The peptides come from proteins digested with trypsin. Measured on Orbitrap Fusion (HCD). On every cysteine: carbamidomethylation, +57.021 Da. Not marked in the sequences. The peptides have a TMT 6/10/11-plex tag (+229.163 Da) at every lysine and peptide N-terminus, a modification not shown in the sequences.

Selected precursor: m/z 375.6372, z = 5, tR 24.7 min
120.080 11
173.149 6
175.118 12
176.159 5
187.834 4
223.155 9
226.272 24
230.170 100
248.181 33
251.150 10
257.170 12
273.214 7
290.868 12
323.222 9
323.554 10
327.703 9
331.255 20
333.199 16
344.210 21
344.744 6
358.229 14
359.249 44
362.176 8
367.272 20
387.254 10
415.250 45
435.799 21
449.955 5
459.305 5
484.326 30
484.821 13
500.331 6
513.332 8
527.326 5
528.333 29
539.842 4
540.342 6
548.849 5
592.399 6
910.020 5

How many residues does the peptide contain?
The peptide has 10 residues.

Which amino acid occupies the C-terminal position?
K, that is, lysine.

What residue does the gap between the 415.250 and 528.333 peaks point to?
The gap equals 113.083 and corresponds to leucine or isoleucine (L/I), which has a residue mass of 113.084.

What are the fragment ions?
m/z 367.272: y2++
m/z 435.799: y3++
m/z 290.868: y3+++
m/z 484.326: y4++
m/z 323.222: y4+++
m/z 548.849: y5++
m/z 344.210: b1+
m/z 415.250: b2+
m/z 528.333: b3+
m/z 333.199: b4++
m/z 359.249: y1-NH3+
m/z 539.842: y5-H2O++
m/z 387.254: a2+
m/z 223.155: internal-IH-CO
m/z 251.150: internal-IH
m/z 230.170: intact tag
m/z 323.554: y4+++ iso1

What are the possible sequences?
NAIHLEPHKK, firm

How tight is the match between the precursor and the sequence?
The error is -0.5 ppm, given a calculated m/z of 375.6374.

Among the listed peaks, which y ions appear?
y2, y3, y4 and y5.